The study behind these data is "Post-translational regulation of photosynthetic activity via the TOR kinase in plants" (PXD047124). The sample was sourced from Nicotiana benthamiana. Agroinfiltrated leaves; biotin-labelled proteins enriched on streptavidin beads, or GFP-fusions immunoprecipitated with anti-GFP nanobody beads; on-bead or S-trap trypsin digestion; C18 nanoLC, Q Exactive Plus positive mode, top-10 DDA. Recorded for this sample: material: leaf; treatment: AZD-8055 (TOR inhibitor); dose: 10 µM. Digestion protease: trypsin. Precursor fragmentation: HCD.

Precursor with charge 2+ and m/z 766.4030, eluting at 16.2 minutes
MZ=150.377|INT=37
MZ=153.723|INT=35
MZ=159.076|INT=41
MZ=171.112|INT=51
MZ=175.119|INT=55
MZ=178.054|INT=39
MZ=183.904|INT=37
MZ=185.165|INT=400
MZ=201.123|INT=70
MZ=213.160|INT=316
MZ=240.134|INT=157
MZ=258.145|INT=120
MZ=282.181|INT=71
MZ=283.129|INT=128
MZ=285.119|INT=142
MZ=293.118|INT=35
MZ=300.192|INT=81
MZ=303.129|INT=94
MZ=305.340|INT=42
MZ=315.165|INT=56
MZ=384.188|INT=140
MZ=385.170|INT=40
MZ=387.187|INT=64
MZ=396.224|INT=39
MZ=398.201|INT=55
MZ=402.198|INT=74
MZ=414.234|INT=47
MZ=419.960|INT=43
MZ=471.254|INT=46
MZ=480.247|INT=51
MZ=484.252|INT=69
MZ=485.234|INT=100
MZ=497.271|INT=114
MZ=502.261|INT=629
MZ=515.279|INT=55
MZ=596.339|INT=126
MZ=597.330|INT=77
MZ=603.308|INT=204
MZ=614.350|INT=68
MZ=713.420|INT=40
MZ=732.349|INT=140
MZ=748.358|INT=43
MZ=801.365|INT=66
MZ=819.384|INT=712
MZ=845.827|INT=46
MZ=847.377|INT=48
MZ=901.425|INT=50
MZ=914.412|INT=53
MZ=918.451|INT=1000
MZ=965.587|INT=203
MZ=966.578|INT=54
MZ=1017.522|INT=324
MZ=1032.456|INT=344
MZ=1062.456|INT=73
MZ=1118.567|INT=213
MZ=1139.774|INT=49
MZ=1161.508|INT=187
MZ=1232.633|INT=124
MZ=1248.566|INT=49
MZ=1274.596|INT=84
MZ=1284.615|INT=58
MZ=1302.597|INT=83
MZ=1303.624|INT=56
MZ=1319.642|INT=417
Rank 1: VLSNTVVSETPSGNK
Confidence: near certain, 99%
Alternatives: n/a
Modifications: none
Chemical formula: C64H110N18O25
Theoretical neutral mass: 1530.7890 Da
Mass error: +1.6 ppm
Intensity explained: 66%
Residues the ladder does not order: V1-L2, P11-K15
Annotated peaks: 502.26 -> y5, 603.31 -> y6, 732.35 -> y7, 819.38 -> y8, 918.45 -> y9, 1017.52 -> y10, 1118.57 -> y11, 1319.64 -> y13, 213.16 -> b2, 300.19 -> b3, 414.23 -> b4, 515.28 -> b5, 614.35 -> b6, 713.42 -> b7, 484.25 -> y5-H2O, 485.23 -> y5-NH3, 901.43 -> y9-NH3, 282.18 -> b3-H2O, 396.22 -> b4-H2O, 497.27 -> b5-H2O, 596.34 -> b6-H2O, 185.17 -> a2, 201.12 -> internal LS, 285.12 -> internal SNT-H2O, 303.13 -> internal SNT, 315.17 -> internal LSN, 402.20 -> internal SNTV